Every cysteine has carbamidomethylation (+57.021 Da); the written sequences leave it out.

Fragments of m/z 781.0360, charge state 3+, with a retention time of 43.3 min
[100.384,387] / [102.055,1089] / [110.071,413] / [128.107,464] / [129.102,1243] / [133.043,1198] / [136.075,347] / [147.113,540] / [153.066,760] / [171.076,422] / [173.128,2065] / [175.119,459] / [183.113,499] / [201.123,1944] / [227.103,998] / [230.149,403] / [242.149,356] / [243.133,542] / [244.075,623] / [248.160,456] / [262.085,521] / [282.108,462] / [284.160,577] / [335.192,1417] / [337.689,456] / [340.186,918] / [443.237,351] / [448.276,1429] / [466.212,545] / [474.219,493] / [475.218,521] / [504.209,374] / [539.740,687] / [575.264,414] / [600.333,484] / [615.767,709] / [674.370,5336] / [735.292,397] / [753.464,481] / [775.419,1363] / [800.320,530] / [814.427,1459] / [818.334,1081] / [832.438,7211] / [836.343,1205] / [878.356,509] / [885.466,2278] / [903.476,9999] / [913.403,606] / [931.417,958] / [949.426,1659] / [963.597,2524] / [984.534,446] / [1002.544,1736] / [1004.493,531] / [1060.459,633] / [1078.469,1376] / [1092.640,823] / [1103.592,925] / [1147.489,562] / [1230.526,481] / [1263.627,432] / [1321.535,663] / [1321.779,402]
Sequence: VTTGDTCTLECTVAGTPELSTK
Probability: 0.99
Modified residues: only the fixed ones; Theoretical neutral mass: 2340.0825 Da; Matched intensity: 80%; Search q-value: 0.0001; Source protein: Titin (TTN, Q8WZ42); Taxon: Homo sapiens; Measured neutral mass: 2340.086 Da
Ions assigned: imm E 102.055, y1-H2O 129.102, imm C(cam) 133.043, y1 147.113, a2 173.128, b2-H2O 183.113, b2 201.123, internal PE 227.103, y2-H2O 230.149, internal LE 243.133, internal TC-H2O 244.075, y2 248.160, internal TC 262.085, b3-H2O 284.160, y3 335.192, y6++ 337.689, internal PEL 340.186, y9-H2O++ 443.237, y4 448.276, b5 474.219, internal CTLE 504.209, b6 575.264, y6 674.370, b7 735.292, y7 775.419, y8-H2O 814.427, b8-H2O 818.334, y8 832.438, b8 836.343, y9-H2O 885.466, y9 903.476, b9-H2O 931.417, b9 949.426, y10-H2O 984.534, y10 1002.544, b10-H2O 1060.459, b10 1078.469, y11 1103.592, y12 1263.627, b12-H2O 1321.535

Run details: The biological source of the sample is Homo sapiens. The sample: material: right atrium biopsy; clinical group: mitral valve regurgitation; fraction: 4. Protein cleavage by trypsin. Spectra were acquired by HCD fragmentation; the instrument was Q Exactive.